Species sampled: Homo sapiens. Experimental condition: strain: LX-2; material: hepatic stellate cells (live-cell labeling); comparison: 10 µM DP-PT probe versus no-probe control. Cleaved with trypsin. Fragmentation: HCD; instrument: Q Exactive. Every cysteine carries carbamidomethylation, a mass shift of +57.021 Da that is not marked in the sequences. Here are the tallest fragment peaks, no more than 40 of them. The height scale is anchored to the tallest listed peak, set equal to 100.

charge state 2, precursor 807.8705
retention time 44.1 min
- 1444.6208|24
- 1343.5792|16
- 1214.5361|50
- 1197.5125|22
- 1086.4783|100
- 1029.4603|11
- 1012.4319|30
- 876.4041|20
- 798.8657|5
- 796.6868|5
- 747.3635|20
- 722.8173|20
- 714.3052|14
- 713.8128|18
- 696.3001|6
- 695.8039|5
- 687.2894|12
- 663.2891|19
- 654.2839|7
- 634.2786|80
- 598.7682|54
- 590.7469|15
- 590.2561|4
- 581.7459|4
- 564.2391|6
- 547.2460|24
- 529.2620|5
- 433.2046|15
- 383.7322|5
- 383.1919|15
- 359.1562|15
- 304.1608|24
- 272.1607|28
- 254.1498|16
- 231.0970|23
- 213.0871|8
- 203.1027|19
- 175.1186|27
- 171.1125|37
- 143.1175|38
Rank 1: AVTEQGH(ox)ELSNEER
How sure: strong, 90%
Theoretical neutral mass: 1613.7281 Da
Mass error: -1.0 ppm
Bonds covered: 12 of 13
Observed mass: 1613.726 Da
Peak assignments:
| m/z | ion |
|---|---|
| 1086.4783 | y9 |
| 634.2786 | y5 |
| 598.7682 | y10-H2O++ |
| 1214.5361 | y10 |
| 143.1175 | a2 |
| 171.1125 | b2 |
| 1012.4319 | y8-NH3 |
| 272.1607 | b3 |
| 175.1186 | y1 |
| 304.1608 | y2 |
| 547.2460 | y4 |
| 1444.6208 | y12 |
| 231.0970 | TE internal |
| 1197.5125 | y10-NH3 |
| 747.3635 | y6 |
| 876.4041 | y7 |
| 722.8173 | y12++ |
| 663.2891 | y11-H2O++ |
| 203.1027 | TE-CO internal |
| 713.8128 | y12-H2O++ |
| 254.1498 | b3-H2O |
| 1343.5792 | y11 |
| 433.2046 | y3 |
| 383.1919 | b4-H2O |
| 359.1562 | TEQ internal |
| 714.3052 | y12-NH3++ |
| 1029.4603 | y8 |
| 213.0871 | TE-H2O internal |
| 798.8657 | parent-H2O++ |
| 529.2620 | b5 |